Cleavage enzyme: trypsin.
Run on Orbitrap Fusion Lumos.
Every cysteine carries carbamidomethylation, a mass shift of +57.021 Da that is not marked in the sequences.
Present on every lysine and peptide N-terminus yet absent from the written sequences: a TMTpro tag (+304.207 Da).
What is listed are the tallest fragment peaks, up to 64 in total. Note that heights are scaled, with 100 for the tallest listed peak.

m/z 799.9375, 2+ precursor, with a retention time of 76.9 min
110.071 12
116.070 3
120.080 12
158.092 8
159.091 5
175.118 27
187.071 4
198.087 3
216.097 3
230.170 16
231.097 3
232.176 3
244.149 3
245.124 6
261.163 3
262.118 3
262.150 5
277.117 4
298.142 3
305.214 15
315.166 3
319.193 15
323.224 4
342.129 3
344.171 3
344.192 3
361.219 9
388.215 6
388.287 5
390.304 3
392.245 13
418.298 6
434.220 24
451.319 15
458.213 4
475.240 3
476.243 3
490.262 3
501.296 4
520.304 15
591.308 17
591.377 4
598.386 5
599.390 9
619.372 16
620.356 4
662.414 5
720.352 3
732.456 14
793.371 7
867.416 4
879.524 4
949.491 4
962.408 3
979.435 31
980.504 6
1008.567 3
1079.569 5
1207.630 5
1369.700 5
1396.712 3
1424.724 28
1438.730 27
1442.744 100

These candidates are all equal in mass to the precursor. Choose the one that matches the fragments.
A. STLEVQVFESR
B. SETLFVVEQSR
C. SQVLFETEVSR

Chosen: C (SQVLFETEVSR). b and y ions matched in the spectrum: 4 for A, 4 for B and 16 for C.

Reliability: very strong, 99%
Labelled peaks:
| m/z | ion |
|---|---|
| 120.080 | imm F |
| 158.092 | y1-NH3 |
| 175.118 | y1 |
| 245.124 | y2-NH3 |
| 262.150 | y2 |
| 305.214 | whole tag |
| 344.192 | y3-NH3 |
| 361.219 | y3 |
| 392.245 | b1 |
| 490.262 | y4 |
| 520.304 | b2 |
| 591.308 | y5 |
| 591.377 | a3 |
| 619.372 | b3 |
| 720.352 | y6 |
| 732.456 | b4 |
| 867.416 | y7 |
| 879.524 | b5 |
| 980.504 | y8 |
| 1008.567 | b6 |
| 1079.569 | y9 |
| 1207.630 | y10 |
Likely co-fragmented peptide: SLDGEGNFNWR [z=2] - y3 475.240, b3 620.356, y6 793.371, y8 979.435